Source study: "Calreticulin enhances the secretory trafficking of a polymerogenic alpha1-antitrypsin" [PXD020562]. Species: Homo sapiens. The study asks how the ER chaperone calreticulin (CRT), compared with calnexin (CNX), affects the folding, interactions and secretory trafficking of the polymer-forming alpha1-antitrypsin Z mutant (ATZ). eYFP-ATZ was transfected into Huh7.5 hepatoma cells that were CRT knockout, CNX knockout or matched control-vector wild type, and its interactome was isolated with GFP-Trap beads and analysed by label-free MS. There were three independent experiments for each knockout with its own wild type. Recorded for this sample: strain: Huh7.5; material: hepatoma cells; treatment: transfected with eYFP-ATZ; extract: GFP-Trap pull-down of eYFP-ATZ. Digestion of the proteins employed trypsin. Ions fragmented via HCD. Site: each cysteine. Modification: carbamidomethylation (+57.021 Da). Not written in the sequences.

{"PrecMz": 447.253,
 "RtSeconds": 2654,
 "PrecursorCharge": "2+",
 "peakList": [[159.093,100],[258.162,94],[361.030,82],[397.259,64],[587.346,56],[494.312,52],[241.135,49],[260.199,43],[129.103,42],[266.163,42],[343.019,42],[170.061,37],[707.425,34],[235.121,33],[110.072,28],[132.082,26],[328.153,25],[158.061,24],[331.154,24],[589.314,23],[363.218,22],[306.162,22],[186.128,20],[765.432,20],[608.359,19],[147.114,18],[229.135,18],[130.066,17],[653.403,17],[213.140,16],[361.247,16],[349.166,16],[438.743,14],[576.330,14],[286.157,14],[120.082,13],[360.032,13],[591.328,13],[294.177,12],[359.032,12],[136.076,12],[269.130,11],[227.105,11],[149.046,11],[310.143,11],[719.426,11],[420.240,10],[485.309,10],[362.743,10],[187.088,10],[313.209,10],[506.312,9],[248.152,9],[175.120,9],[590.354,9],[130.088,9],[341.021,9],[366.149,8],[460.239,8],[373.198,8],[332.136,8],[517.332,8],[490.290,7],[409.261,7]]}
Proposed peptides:
#1 WVNPHKL (99%)
Calculated monoisotopic mass: 892.4919 Da
Matched intensity: 35%
Bond coverage: 5 of 6
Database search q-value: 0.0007
Taxon: Homo sapiens
Assignments: y2 +KL (260.199), y3 +H (397.259), y4 +P (494.312), y5 +N (608.359), y6 +V (707.425), b2 +WV (286.157), y5-17 (591.328), b6-17^2 (373.198), a2 (258.162), precursor-17^2 (438.743), int(NPH) (349.166), int(PHK) (363.218), immonium H (110.072), immonium W (159.093)